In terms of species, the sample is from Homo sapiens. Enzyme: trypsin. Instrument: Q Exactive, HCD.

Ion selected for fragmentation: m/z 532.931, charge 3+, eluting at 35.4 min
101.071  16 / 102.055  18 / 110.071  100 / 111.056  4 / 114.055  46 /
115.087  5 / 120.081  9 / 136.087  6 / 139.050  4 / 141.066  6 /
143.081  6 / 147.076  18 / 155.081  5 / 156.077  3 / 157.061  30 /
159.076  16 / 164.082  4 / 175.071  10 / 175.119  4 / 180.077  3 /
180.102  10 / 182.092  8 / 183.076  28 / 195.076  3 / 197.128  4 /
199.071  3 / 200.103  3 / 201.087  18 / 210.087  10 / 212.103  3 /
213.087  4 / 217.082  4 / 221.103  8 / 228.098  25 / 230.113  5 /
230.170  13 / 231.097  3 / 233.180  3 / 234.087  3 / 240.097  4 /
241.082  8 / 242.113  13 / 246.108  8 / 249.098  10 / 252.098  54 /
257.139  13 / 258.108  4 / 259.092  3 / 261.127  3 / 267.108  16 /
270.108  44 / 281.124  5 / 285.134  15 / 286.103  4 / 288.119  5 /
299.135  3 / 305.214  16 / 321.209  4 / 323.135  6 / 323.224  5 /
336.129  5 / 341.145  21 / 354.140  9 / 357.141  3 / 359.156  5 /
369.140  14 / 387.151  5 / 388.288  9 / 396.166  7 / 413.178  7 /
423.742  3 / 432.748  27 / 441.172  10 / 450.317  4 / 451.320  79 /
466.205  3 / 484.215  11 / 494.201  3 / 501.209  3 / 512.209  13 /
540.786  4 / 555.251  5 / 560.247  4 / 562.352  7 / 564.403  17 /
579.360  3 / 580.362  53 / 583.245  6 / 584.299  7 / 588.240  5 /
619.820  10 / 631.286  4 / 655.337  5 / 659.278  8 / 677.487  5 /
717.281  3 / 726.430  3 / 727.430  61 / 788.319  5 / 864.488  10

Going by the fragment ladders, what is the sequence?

The 3+ precursor ion, m/z 532.931, has neutral mass 1595.771 Da.

y ladder (C-terminus first), start = water + proton (19.018):
y1 451.320: +432.302 = K(+304.21)
y2 580.362: +129.042 = E
y3 727.430: +147.068 = F
y4 864.488: +137.058 = H
Last y ion to whole peptide (MH+): 732.29 = a gap of unknown composition

b fragments, read from the N-terminus, starting with one proton (1.007):
b1 114.055: +113.048 = A with the terminal +42.01
b2 201.087: +87.032 = S
b3 288.119: +87.032 = S
b4 359.156: +71.037 = A

The complement of y 864.488 lies 374.14 from b 359.156: a gap of unknown composition

That gives [Acetyl]-ASSA[374.14]HFEK[TMTpro]; these steps do not settle the rest.

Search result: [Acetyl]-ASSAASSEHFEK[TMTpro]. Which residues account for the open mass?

The gap of 374.14 is ASSE, calculated 374.144.
Calculated mass 1595.775 Da; observed 1595.771 Da.

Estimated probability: 0.99
Fragment matches:
- immonium E, 102.055
- immonium H, 110.071
- b1, 114.055
- internal-AA-28, 115.087
- immonium F, 120.081
- internal-SA-18, 141.066
- internal-AA, 143.081
- internal-SS-28, 147.076
- internal-SS-18, 157.061
- internal-SA, 159.076
- internal-SS, 175.071
- b2-18, 183.076
- internal-SE-18, 199.071
- b2, 201.087
- internal-SAA-18, 212.103
- internal-SE, 217.082
- internal-SSA-18, 228.098
- internal-SAA, 230.113
- internal-SSA, 246.108
- internal-EH-18, 249.098
- internal-HF-28, 257.139
- internal-EH, 267.108
- b3-18, 270.108
- internal-HF, 285.134
- b3, 288.119
- intact tag, 305.214
- internal-SEH-18, 336.129
- b4-18, 341.145
- internal-SEH, 354.140
- b4, 359.156
- y4-18^2+, 423.742
- y4^2+, 432.748
- internal-SSEH, 441.172
- y1, 451.320
- internal-SEHF, 501.209
- y6^2+, 540.786
- y2-18, 562.352
- y2, 580.362
- y7^2+, 584.299
- y8^2+, 619.820
- y9^2+, 655.337
- y3, 727.430
- y4, 864.488